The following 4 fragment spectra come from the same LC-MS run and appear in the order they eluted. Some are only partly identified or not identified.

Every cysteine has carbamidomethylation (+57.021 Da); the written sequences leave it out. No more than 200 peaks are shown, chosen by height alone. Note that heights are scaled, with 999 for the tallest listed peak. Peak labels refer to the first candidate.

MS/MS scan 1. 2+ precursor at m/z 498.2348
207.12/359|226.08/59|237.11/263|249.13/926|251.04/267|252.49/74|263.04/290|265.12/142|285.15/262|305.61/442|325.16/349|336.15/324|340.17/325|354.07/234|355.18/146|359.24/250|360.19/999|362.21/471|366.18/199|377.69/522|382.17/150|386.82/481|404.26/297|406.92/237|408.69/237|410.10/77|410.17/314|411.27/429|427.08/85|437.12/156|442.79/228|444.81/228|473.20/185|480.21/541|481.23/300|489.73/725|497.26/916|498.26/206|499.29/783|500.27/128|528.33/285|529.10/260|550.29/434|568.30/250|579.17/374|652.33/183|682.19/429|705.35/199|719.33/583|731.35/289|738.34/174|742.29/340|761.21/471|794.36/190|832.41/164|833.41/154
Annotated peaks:
| m/z | ion |
|---|---|
| 360.19 | y4 |
| 249.13 | y5 2+ +H |
| 568.30 | y6 +A |
| 731.35 | y7 +Y |
| 366.18 | y7 2+ |
| 832.41 | y8 +T |
| 410.17 | b3-H2O |
| 489.73 | parent-NH3 2+ |
| 833.41 | y8 iso1 |
Hits:
1. YTYAHGAGR, probability 75%

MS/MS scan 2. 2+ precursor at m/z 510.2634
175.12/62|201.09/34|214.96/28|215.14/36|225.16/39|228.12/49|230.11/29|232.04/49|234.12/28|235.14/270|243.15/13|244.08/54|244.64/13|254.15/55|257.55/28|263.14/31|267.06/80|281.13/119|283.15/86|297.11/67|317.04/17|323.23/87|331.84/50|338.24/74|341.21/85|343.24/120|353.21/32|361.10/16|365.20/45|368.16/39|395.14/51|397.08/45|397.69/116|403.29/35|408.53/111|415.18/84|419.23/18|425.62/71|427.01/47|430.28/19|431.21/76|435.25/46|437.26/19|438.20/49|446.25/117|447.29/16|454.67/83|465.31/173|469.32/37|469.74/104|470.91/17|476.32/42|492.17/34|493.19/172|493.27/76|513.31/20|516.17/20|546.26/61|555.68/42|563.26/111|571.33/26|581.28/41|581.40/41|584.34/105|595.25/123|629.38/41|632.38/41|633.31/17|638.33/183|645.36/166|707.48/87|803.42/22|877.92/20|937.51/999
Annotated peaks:
| m/z | ion |
|---|---|
| 343.24 | y3 +PVK |
| 571.33 | y5 +PM |
| 263.14 | b2 +VY |
| 546.26 | b5 +GEP |
| 235.14 | a2 |
Hits:
1. VYGEPMPVK, probability 90%

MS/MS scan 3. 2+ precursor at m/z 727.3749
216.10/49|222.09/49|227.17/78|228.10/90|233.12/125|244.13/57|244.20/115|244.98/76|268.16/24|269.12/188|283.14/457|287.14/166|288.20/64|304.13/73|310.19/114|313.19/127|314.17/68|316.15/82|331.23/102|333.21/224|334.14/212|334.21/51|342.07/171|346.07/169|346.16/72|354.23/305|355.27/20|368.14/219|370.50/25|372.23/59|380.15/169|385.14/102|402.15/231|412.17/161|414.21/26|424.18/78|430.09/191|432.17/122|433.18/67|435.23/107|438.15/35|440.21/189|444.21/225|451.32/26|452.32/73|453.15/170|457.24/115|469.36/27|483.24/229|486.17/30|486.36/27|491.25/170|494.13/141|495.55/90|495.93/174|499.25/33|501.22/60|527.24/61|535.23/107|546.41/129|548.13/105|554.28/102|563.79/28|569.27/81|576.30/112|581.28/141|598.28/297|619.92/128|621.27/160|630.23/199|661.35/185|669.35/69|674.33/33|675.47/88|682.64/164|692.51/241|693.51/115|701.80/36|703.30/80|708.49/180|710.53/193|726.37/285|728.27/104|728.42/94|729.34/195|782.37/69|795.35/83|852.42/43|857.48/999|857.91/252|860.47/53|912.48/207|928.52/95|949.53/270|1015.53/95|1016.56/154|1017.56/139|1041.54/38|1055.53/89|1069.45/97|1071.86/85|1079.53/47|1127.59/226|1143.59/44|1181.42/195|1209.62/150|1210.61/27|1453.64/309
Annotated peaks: nothing assigned
Hits: no peptide assigned

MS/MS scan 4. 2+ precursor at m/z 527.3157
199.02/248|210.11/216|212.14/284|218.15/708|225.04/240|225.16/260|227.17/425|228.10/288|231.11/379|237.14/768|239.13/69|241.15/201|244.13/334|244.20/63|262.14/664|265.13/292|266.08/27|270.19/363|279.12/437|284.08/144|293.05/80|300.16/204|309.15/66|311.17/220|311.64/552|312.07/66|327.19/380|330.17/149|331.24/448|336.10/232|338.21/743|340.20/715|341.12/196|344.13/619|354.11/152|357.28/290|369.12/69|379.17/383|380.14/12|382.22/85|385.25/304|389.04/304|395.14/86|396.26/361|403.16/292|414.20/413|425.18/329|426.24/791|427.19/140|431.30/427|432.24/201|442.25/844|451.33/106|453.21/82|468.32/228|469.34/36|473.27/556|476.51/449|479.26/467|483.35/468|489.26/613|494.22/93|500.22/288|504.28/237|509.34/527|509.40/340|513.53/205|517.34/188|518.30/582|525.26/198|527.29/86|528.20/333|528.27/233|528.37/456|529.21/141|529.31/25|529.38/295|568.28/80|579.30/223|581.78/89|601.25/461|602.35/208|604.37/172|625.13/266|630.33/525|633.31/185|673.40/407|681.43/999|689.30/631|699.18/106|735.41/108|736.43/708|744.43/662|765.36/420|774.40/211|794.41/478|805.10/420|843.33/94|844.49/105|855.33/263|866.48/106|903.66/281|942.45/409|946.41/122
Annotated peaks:
| m/z | ion |
|---|---|
| 218.15 | y2 +AK |
| 432.24 | y4 +VD |
| 602.35 | y6 +VA |
| 673.40 | y7 +A |
| 744.43 | y8 +A |
| 604.37 | b7-H2O |
| 518.30 | parent-H2O 2+ |
Hits:
1. LVPAAVAVDAK, probability 55%

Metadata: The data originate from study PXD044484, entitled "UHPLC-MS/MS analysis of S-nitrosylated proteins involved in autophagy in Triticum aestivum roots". The specimen is from Triticum aestivum. Water-soluble root proteins separated by SDS-PAGE; immunoreactive bands excised, reduced (DTT), alkylated, in-gel trypsin digested, RP-SPE cleaned; nanoElute C18 40 cm nano-LC on timsTOF Pro, positive mode data-dependent MS/MS. Sample conditions: strain: Kazanskaya Yubileinaya; material: root tips; extract: water-soluble proteins, in-gel trypsin digest of excised gel band. The proteins underwent trypsin digestion. The instrument used was timsTOF Pro 2.